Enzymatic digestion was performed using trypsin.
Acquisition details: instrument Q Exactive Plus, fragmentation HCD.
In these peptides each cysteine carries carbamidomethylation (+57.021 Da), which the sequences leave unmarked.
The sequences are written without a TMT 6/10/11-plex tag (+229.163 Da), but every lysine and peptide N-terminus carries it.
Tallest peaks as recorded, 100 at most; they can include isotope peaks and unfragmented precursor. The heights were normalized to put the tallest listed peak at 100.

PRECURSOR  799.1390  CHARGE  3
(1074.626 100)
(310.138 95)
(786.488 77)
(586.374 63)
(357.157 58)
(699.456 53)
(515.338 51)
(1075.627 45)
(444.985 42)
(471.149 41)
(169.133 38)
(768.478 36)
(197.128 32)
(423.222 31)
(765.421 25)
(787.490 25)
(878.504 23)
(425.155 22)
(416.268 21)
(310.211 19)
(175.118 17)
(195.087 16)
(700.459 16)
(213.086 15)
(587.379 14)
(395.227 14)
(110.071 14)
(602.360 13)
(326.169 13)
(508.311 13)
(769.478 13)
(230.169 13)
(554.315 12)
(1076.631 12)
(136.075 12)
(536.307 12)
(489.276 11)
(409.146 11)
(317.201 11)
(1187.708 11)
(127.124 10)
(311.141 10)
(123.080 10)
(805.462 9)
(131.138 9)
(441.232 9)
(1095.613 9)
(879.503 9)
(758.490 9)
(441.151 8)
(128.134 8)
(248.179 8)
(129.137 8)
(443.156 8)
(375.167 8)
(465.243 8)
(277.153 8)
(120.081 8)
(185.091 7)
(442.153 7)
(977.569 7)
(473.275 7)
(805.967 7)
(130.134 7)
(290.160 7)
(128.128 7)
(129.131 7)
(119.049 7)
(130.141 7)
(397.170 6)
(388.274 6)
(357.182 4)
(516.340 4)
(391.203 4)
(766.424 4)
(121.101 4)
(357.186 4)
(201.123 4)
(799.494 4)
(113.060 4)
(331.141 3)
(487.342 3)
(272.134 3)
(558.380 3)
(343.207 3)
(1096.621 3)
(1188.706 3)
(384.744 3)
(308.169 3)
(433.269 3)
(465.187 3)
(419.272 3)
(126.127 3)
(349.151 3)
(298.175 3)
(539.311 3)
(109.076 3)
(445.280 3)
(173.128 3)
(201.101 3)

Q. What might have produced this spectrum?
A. SVVALSPPDLLPVLYLSLNR [0.99]

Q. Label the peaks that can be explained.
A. 1074.626 y9, 310.138 int(PPD), 786.488 b6, 586.374 b4, 699.456 b5, 515.338 b3, 1075.627 y9 isotope, 169.133 int(PV-CO), 768.478 b6-H2O, 197.128 int(PV), 423.222 int(PPDL), 765.421 y6, 787.490 b6 isotope, 878.504 y7, 416.268 b2, 310.211 int(LPV), 175.118 y1, 700.459 b5 isotope, 213.086 int(PD), 587.379 b4 isotope, 395.227 int(LSPP), 602.360 y5, 326.169 int(PDL), 769.478 b6-H2O isotope, 230.169 cleaved tag, 1076.631 y9 2nd isotope, 136.075 imm Y, 536.307 int(PPDLL), 489.276 y4, 317.201 b1, 1187.708 y10, 127.124 reporter ion, 311.141 int(PPD) isotope, 805.462 y14++, 131.138 reporter ion, 1095.613 b9, 879.503 y7 isotope, 758.490 a6, 128.134 reporter ion, 129.137 reporter ion, 277.153 int(LY), 185.091 int(SP), 977.569 y8, 473.275 int(PVLY), 805.967 y14++ isotope, 130.134 reporter ion, 128.128 reporter ion, 129.131 reporter ion, 130.141 reporter ion, 397.170 int(SPPD), 388.274 a2, 516.340 b3 isotope, 766.424 y6 isotope, 201.123 int(LS), 487.342 a3, 272.134 y2-NH3, 558.380 a4, 1096.621 b9 isotope, 1188.706 y10 isotope, 126.127 reporter ion, 298.175 int(LSP), 173.128 int(LS-CO)

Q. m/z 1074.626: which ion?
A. The peak at m/z 1074.626 is the ion y9, which here means the last 9 residues (PVLYLSLNR), charge 1+.

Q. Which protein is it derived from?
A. DNA ligase 1 (Lig1, P37913), residues 316 to 335.